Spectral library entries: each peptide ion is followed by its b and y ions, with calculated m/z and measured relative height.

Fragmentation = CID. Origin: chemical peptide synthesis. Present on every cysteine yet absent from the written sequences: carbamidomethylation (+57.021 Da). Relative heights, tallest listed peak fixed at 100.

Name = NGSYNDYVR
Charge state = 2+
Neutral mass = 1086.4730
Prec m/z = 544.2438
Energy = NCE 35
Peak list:
172.0717 (12) (b2)
175.1190 (14) (y1)
259.1037 (14) (b3)
274.1874 (18) (y2)
333.6639 (1) (y5²⁺)
415.1956 (8) (y6²⁺)
422.1670 (2) (b4)
437.2507 (26) (y3)
458.7116 (6) (y7²⁺)
487.2223 (28) (y8²⁺)
536.2100 (100) (b5)
552.2776 (19) (y4)
651.2369 (6) (b6)
666.3206 (48) (y5)
814.3002 (2) (b7)
829.3839 (70) (y6)
913.3687 (7) (b8)
916.4159 (25) (y7)
973.4374 (3) (y8)

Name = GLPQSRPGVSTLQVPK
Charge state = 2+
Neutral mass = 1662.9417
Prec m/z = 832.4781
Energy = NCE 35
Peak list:
244.1656 (7) (y2)
268.1656 (1) (b3)
343.2340 (5) (y3)
396.2242 (1) (b4)
397.2194 (2) (b8²⁺)
436.2660 (1) (y8²⁺)
446.7536 (2) (b9²⁺)
471.2926 (3) (y4)
483.2562 (3) (b5)
490.2696 (1) (b10²⁺)
513.3031 (3) (y10²⁺)
540.7935 (4) (b11²⁺)
584.3766 (6) (y5)
591.3537 (4) (y11²⁺)
597.3355 (6) (b12²⁺)
634.8697 (7) (y12²⁺)
639.3573 (19) (b6)
661.3647 (14) (b13²⁺)
685.4243 (13) (y6)
710.8990 (25) (b14²⁺)
736.4100 (5) (b7)
747.4254 (38) (y14²⁺)
759.4254 (54) (b15²⁺)
772.4564 (9) (y7)
793.4315 (9) (b8)
803.9674 (22) (y15²⁺)
871.5247 (3) (y8)
892.4999 (13) (b9)
928.5462 (3) (y9)
979.5320 (4) (b10)
1025.5990 (14) (y10)
1080.5796 (21) (b11)
1181.7001 (3) (y11)
1193.6637 (7) (b12)
1268.7321 (5) (y12)
1321.7223 (17) (b13)
1396.7906 (1) (y13)
1420.7906 (100) (b14)
1493.8435 (1) (y14)
1517.8435 (4) (b15)

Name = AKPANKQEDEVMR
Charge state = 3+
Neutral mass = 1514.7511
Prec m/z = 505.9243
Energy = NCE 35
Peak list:
175.1190 (1) (y1)
200.1394 (7) (b2)
203.1176 (1) (y3²⁺)
267.6389 (1) (y4²⁺)
297.1921 (1) (b3)
306.1594 (1) (y2)
325.1523 (1) (y5²⁺)
368.2292 (1) (b4)
369.7165 (1) (b7²⁺)
405.2278 (1) (y3)
434.2378 (1) (b8²⁺)
453.7029 (1) (y7²⁺)
482.2722 (1) (b5)
491.7513 (1) (b9²⁺)
517.7504 (1) (y8²⁺)
534.2704 (3) (y4)
556.2725 (1) (b10²⁺)
574.7719 (1) (y9²⁺)
605.8068 (1) (b11²⁺)
610.2904 (2) (y10²⁺)
610.3671 (2) (b6)
649.2974 (2) (y5)
658.8168 (100) (y11²⁺)
671.3270 (1) (b12²⁺)
722.8643 (1) (y12²⁺)
738.4257 (1) (b7)
778.3400 (1) (y6)
906.3986 (1) (y7)
982.4952 (1) (b9)
1034.4935 (1) (y8)
1111.5378 (1) (b10)
1148.5365 (1) (y9)
1219.5736 (1) (y10)

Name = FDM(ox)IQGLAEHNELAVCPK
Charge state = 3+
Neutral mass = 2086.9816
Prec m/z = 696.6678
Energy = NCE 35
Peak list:
202.6017 (1) (y3²⁺)
244.1656 (3) (y2)
252.1360 (1) (y4²⁺)
263.1026 (6) (b2)
287.6545 (1) (y5²⁺)
344.1965 (2) (y6²⁺)
404.1962 (9) (y3)
410.1380 (34) (b3)
503.2646 (10) (y4)
523.2221 (18) (b4)
534.2687 (11) (y9²⁺)
574.3018 (19) (y5)
579.7661 (3) (b10²⁺)
598.7900 (13) (y10²⁺)
634.3086 (60) (y11²⁺)
636.7875 (6) (b11²⁺)
651.2807 (30) (b5)
687.3858 (32) (y6)
690.8506 (5) (y12²⁺)
701.3088 (1) (b12²⁺)
708.3021 (2) (b6)
757.8508 (10) (b13²⁺)
783.3907 (100) (y14²⁺)
793.3694 (9) (b14²⁺)
816.4284 (6) (y7)
821.3862 (19) (b7)
892.4233 (5) (b8)
930.4713 (7) (y8)
970.9639 (26) (y17²⁺)
971.4453 (26) (b17²⁺)
1021.4659 (3) (b9)
1067.5303 (3) (y9)
1158.5248 (1) (b10)
1196.5729 (3) (y10)
1267.6100 (1) (y11)
1272.5677 (1) (b11)
1437.7155 (1) (y13)
1514.6945 (1) (b13)
1684.7999 (1) (b15)

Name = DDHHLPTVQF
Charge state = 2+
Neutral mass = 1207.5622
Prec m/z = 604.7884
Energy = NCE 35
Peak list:
231.0612 (2) (b2)
294.1448 (8) (y2)
309.6352 (1) (b5²⁺)
358.1616 (1) (b6²⁺)
368.1201 (1) (b3)
393.2133 (2) (y3)
408.6854 (2) (b7²⁺)
421.2320 (1) (y7²⁺)
458.2196 (10) (b8²⁺)
489.7614 (3) (y8²⁺)
494.2609 (1) (y4)
505.1790 (7) (b4)
522.2489 (100) (b9²⁺)
547.2749 (4) (y9²⁺)
591.3137 (20) (y5)
618.2631 (22) (b5)
704.3978 (3) (y6)
715.3158 (2) (b6)
816.3635 (4) (b7)
841.4567 (1) (y7)
915.4319 (26) (b8)
978.5156 (1) (y8)
1043.4905 (3) (b9)
1093.5425 (1) (y9)

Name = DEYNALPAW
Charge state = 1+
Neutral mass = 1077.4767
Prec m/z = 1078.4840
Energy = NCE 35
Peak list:
373.1870 (20) (y3)
408.1401 (2) (b3)
486.2711 (10) (y4)
522.1830 (1) (b4)
557.3082 (2) (y5)
593.2202 (15) (b5)
671.3511 (16) (y6)
706.3043 (100) (b6)
803.3570 (2) (b7)
834.4145 (3) (y7)
874.3941 (18) (b8)
963.4570 (1) (y8)

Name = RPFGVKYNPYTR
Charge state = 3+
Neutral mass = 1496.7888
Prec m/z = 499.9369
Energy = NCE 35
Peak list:
175.1190 (3) (y1)
201.1184 (1) (b3²⁺)
220.1186 (1) (y3²⁺)
254.1611 (5) (b2)
268.6450 (13) (y4²⁺)
276.1666 (4) (y2)
279.1634 (2) (b5²⁺)
325.6665 (2) (y5²⁺)
343.2108 (2) (b6²⁺)
401.2296 (4) (b3)
407.1981 (4) (y6²⁺)
424.7425 (27) (b7²⁺)
439.2299 (7) (y3)
458.2510 (5) (b4)
471.2456 (10) (y7²⁺)
481.7640 (27) (b8²⁺)
530.2903 (6) (b9²⁺)
536.2827 (100) (y4)
549.2905 (2) (y9²⁺)
557.3195 (37) (b5)
611.8220 (3) (b10²⁺)
622.8248 (2) (y10²⁺)
650.3256 (32) (y5)
662.3458 (5) (b11²⁺)
671.3511 (20) (y11²⁺)
685.4144 (29) (b6)
813.3890 (17) (y6)
848.4777 (5) (b7)
941.4839 (1) (y7)
962.5207 (2) (b8)
1040.5524 (1) (y8)
1097.5739 (1) (y9)
1244.6422 (1) (y10)

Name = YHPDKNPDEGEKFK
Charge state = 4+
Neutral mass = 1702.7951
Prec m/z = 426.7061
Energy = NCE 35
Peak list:
141.4303 (1) (y3³⁺)
147.1128 (1) (y1)
147.5943 (1) (y2²⁺)
184.4444 (1) (y4³⁺)
203.4516 (1) (y5³⁺)
211.6417 (1) (y3²⁺)
214.4396 (1) (b5³⁺)
257.1082 (1) (b4²⁺)
276.1630 (1) (y4²⁺)
294.1812 (1) (y2)
301.1295 (34) (b2)
304.6738 (5) (y5²⁺)
317.1590 (4) (y8³⁺)
321.1557 (1) (b5²⁺)
323.1471 (1) (b8³⁺)
355.1733 (4) (y9³⁺)
366.1613 (1) (b9³⁺)
369.1951 (9) (y6²⁺)
378.1772 (2) (b6²⁺)
385.1685 (1) (b10³⁺)
397.8717 (2) (y10³⁺)
398.1823 (2) (b3)
422.2762 (1) (y3)
436.2140 (1) (y11³⁺)
468.5649 (100) (y12³⁺)
470.8810 (1) (b12³⁺)
475.2349 (14) (y8²⁺)
484.2170 (5) (b8²⁺)
513.2092 (1) (b4)
514.2512 (5) (y13³⁺)
519.9038 (1) (b13³⁺)
532.2563 (4) (y9²⁺)
548.7383 (2) (b9²⁺)
551.3188 (1) (y4)
577.2491 (1) (b10²⁺)
596.3038 (2) (y10²⁺)
608.3402 (1) (y5)
641.3042 (5) (b5)
653.8173 (2) (y11²⁺)
702.3437 (1) (y12²⁺)
705.8179 (1) (b12²⁺)
737.3828 (2) (y6)
755.3471 (1) (b6)
779.3521 (1) (b13²⁺)
852.3999 (1) (b7)
852.4098 (1) (y7)
949.4625 (1) (y8)
967.4268 (1) (b8)
1063.5055 (1) (y9)
1191.6005 (1) (y10)

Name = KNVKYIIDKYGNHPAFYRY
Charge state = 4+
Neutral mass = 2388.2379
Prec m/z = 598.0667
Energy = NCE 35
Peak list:
182.0812 (5) (y1)
211.7955 (1) (b5³⁺)
243.1452 (1) (b2)
249.4902 (5) (b6³⁺)
251.1264 (2) (y3²⁺)
287.1848 (1) (b7³⁺)
317.1896 (1) (b5²⁺)
318.4925 (2) (y7³⁺)
325.5272 (4) (b8³⁺)
338.1823 (3) (y2)
342.2136 (4) (b3)
356.5068 (2) (y8³⁺)
360.1792 (5) (y5²⁺)
368.2255 (1) (b9³⁺)
373.7316 (2) (b6²⁺)
408.7056 (89) (y6²⁺)
430.2737 (4) (b7²⁺)
441.5871 (2) (b11³⁺)
470.3085 (6) (b4)
472.5667 (29) (y11³⁺)
479.6014 (7) (b12³⁺)
487.7871 (9) (b8²⁺)
501.2456 (9) (y3)
510.9090 (11) (y12³⁺)
534.2565 (5) (y8²⁺)
548.6037 (12) (y13³⁺)
551.8346 (15) (b9²⁺)
557.6386 (20) (b14³⁺)
562.7672 (7) (y9²⁺)
581.3176 (15) (b15³⁺)
586.2984 (10) (y14³⁺)
630.3405 (3) (b16³⁺)
633.3663 (7) (b10²⁺)
633.3719 (7) (b5)
640.6528 (3) (y15³⁺)
644.2989 (44) (y10²⁺)
648.3140 (42) (y4)
683.3511 (16) (y16³⁺)
684.6949 (9) (b17³⁺)
708.3464 (24) (y11²⁺)
716.3740 (24) (y17³⁺)
718.8984 (4) (b12²⁺)
719.3511 (28) (y5)
736.7286 (4) (b18³⁺)
746.4559 (8) (b6)
754.3882 (92) (y18³⁺)
765.8599 (22) (y12²⁺)
787.4279 (100) (b13²⁺)
816.4039 (40) (y6)
822.4019 (14) (y13²⁺)
859.5400 (6) (b7)
871.4728 (1) (b15²⁺)
878.9439 (8) (y14²⁺)
953.4628 (3) (y7)
960.4756 (13) (y15²⁺)
974.5670 (13) (b8)
1024.5231 (4) (y16²⁺)
1026.5387 (1) (b17²⁺)
1067.5057 (2) (y8)
1102.6619 (1) (b9)
1104.5892 (4) (b18²⁺)
1124.5272 (1) (y9)
1131.0787 (1) (y18²⁺)
1265.7252 (1) (b10)
1287.5906 (1) (y10)
1322.7467 (1) (b11)
1415.6855 (1) (y11)
1436.7897 (1) (b12)
1530.7124 (1) (y12)